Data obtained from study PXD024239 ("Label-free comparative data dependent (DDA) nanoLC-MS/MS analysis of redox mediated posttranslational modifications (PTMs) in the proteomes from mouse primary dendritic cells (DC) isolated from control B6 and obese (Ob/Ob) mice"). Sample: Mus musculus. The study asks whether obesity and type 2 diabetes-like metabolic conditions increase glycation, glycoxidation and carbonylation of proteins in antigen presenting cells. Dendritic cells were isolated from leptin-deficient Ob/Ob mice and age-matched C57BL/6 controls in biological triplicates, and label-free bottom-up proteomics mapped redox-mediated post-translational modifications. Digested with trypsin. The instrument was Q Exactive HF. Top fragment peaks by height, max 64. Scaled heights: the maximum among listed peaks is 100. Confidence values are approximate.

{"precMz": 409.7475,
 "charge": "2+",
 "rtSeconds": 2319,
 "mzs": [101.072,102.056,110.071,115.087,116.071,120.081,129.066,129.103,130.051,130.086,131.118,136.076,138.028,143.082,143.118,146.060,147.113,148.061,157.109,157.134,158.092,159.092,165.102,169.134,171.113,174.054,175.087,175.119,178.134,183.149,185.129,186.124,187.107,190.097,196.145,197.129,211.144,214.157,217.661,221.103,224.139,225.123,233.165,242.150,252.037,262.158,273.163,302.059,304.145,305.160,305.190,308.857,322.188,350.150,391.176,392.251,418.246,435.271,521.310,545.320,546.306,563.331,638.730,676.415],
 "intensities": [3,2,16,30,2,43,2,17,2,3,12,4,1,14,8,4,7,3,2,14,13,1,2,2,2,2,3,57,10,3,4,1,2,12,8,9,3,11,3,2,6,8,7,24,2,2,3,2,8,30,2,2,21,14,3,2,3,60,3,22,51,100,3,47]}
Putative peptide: AAIQIFR (0.99)
Elemental formula: C38H63N11O9 | Theoretical neutral mass: 817.4810 Da | Cleavages seen: 5 of 6 | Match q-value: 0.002 | Observed mass: 817.480 Da
Marked peaks: 101.07 is Q immonium; 115.09 is a2+; 120.08 is F immonium; 143.08 is b2+; 157.11 is y1-H2O+; 157.13 is AI-CO internal; 158.09 is y1-NH3+; 175.12 is y1+; 185.13 is AI internal; 214.16 is IQ-CO internal; 242.15 is IQ internal; 305.16 is y2-NH3+; 322.19 is y2+; 418.25 is y3-NH3+; 435.27 is y3+; 545.32 is y4-H2O+; 546.31 is y4-NH3+; 563.33 is y4+; 676.42 is y5+